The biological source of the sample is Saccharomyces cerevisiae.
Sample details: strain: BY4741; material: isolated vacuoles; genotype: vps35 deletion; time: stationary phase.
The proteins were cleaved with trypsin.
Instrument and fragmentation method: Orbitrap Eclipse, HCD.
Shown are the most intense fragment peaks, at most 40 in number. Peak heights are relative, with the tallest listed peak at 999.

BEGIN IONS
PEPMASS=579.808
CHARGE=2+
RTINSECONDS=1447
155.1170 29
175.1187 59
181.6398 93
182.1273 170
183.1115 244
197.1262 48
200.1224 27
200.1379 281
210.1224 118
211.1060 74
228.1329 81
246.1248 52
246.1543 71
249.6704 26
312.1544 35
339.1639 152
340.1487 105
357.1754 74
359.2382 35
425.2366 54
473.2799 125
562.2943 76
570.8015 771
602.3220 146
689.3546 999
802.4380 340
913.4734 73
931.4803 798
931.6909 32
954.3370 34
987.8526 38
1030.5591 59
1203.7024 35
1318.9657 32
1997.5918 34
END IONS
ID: QVEISENIAR (very strong, 99%)
Modified residues: none; Chemical formula: C48H83N15O18; Calculated mass: 1157.6041 Da; Intensity explained: 78%; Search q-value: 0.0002; From protein: Protein IVY1 (IVY1, Q04934); Protein positions: 283-292; Species: Saccharomyces cerevisiae; Neutral mass: 1157.601 Da; Specificity: one end was not made by the enzyme
Matched peaks: y1 (175.1187), a2 (200.1379), b2-H2O (210.1224), b2-NH3 (211.1060), b2 (228.1329), y2 (246.1543), b3-H2O (339.1639), b3-NH3 (340.1487), b3 (357.1754), y3 (359.2382), y4 (473.2799), parent-H2O^2+ (570.8015), y5 (602.3220), y6 (689.3546), y7 (802.4380), y8 (931.4803)